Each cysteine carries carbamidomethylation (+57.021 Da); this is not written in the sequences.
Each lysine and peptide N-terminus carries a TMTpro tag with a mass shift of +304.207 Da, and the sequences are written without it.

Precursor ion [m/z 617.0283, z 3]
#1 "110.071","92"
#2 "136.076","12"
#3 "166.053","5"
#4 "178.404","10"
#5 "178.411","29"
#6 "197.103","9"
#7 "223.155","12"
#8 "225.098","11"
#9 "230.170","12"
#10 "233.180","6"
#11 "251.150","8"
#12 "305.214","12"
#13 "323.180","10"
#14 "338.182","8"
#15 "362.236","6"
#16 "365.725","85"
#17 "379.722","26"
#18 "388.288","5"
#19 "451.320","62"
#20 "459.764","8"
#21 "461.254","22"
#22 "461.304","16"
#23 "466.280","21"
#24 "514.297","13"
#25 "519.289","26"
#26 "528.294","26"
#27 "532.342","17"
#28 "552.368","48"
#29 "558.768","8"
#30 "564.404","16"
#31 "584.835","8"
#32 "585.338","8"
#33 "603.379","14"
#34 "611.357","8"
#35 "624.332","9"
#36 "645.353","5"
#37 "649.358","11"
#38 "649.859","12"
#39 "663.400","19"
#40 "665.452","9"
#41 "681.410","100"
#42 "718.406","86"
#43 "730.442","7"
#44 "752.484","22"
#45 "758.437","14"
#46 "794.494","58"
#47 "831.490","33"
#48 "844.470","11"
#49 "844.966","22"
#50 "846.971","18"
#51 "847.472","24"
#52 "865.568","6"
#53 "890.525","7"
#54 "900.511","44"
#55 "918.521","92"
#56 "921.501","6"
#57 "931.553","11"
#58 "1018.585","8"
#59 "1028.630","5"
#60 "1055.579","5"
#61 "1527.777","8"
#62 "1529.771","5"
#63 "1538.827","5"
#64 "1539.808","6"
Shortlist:
- GVAADLSHIETK (very high, 99%)
Precursor mass error: +1.5 ppm
Explained intensity: 67%
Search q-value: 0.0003
Species: Homo sapiens
Peptide ends: one end was not made by the enzyme
Order taken from the database: none
Identified fragments: 451.320 [y1], 552.368 [y2], 681.410 [y3], 794.494 [y4], 931.553 [y5], 466.280 [y5^2], 1018.585 [y6], 362.236 [b1], 461.304 [b2], 532.342 [b3], 603.379 [b4], 718.406 [b5], 831.490 [b6], 918.521 [b7], 1055.579 [b8], 528.294 [b8^2], 584.835 [b9^2], 649.358 [b10^2], 663.400 [y3-H2O], 900.511 [b7-H2O], 519.289 [b8-H2O^2], 890.525 [a7], 611.357 [precursor-NH3^3], 197.103 [internal SH-CO], 223.155 [internal HI-CO], 225.098 [internal SH], 251.150 [internal HI], 338.182 [internal LSH], 110.071 [imm(H)], 305.214 [intact tag], 585.338 [b9^2 iso1], 649.859 [b10^2 iso1]

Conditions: The analysed material came from Homo sapiens. Experimental condition: strain: HCT116; material: cell lysate; extract: soluble fraction after 48-58 °C heat gradient; multiplexed treatments: water control, O-acetyl-ADP-ribose, ADP-ribose, nicotinamide, NAD, AMP (1 mM each). Digestion: trypsin. Acquisition: HCD on Orbitrap Fusion Lumos.